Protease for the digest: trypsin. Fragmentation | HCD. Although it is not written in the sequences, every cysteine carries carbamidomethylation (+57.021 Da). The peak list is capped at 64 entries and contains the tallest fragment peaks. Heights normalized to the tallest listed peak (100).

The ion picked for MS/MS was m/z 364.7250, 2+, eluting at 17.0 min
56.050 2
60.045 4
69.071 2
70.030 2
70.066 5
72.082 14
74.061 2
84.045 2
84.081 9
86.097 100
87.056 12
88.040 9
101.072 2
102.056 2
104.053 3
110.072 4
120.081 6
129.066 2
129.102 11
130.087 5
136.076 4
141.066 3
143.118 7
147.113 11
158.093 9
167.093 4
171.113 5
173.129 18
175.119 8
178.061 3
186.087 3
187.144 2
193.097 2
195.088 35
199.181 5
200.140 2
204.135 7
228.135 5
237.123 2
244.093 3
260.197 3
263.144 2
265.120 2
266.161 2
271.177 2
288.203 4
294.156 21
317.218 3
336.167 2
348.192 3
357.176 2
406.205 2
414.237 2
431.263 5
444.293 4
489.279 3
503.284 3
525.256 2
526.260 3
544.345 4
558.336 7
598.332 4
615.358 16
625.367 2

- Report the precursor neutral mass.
  727.435 Da, found by subtracting 1.00728 from the m/z and multiplying the difference by 2.

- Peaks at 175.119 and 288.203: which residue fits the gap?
  A difference of 113.084 is observed; it matches leucine or isoleucine (L/I), residue mass 113.084.

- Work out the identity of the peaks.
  {"y1 +R": 175.12, "y2 +L": 288.20, "y4 +GV": 444.29, "y5 +N": 558.34, "y6 +G": 615.36, "b2 +LG": 171.11, "y1-NH3": 158.09, "y2-NH3": 271.18, "y6-NH3": 598.33, "a2": 143.12, "immonium V": 72.08, "immonium L/I": 86.10, "immonium N": 87.06}

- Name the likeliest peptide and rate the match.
  LGNGVLR, probability 0.98

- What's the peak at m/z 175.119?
  At m/z 175.119: y1, corresponding to the last residue (R), charge 1+.